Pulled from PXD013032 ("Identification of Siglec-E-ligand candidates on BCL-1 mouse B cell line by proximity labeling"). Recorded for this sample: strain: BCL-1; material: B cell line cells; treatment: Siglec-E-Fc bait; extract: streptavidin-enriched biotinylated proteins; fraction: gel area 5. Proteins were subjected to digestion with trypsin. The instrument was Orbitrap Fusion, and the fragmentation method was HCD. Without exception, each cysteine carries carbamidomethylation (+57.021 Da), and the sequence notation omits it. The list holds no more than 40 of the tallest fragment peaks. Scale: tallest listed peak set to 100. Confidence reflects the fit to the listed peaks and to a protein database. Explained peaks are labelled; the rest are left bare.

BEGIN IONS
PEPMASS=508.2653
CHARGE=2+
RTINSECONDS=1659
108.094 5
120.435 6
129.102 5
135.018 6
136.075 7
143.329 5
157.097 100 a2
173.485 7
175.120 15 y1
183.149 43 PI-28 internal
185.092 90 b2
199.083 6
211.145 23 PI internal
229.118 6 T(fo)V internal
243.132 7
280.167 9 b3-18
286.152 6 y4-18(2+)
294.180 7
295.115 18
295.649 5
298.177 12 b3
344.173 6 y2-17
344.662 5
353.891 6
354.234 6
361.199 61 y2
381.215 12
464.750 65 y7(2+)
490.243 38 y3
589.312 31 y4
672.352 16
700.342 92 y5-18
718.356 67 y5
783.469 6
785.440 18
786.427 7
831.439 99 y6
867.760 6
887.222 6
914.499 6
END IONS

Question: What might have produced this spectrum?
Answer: SPIT(fo)VEWR (confidence 0.90)

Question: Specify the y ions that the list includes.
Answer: y1, y2, y3, y4, y5, y6 and y7.